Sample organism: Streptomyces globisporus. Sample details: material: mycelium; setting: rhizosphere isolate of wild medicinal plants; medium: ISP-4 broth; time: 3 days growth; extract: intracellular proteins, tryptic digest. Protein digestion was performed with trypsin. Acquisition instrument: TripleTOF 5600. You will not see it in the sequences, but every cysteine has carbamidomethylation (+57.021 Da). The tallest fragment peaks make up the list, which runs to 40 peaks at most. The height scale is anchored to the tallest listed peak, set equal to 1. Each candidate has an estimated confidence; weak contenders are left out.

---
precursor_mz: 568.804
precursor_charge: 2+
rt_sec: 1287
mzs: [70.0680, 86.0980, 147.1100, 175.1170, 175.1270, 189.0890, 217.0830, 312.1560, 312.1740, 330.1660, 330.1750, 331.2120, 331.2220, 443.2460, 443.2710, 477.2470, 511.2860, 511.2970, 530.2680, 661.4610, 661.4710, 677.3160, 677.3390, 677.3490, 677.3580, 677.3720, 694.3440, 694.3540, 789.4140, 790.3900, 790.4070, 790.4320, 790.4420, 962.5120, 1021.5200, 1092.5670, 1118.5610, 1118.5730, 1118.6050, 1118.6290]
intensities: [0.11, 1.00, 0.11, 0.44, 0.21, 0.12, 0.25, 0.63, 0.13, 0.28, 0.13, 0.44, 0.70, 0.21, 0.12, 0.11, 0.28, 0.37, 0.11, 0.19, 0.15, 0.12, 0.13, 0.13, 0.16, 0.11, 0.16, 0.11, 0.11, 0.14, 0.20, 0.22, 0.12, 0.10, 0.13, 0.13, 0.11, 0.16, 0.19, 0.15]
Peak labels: 175.12 -> y(1)+, 331.22 -> y(2)+, 694.35 -> y(5)+, 511.30 -> y(8)++, 217.08 -> b(2)+, 330.17 -> b(3)+, 443.25 -> b(4)+, 962.51 -> b(8)+, 530.27 -> y(4)-NH3+, 677.34 -> y(5)-NH3+, 790.43 -> y(6)-NH3+, 312.16 -> b(3)-H2O+, 189.09 -> a(2)+, 86.10 -> imm L/I
Proposed peptide: DTILFTDRR
Certainty: 0.99
Mods: none
Theoretical neutral mass: 1135.5986 Da
Share of listed intensity explained: 54%
Observed mass: 1135.593 Da
Residues the ladder does not order: F5-D7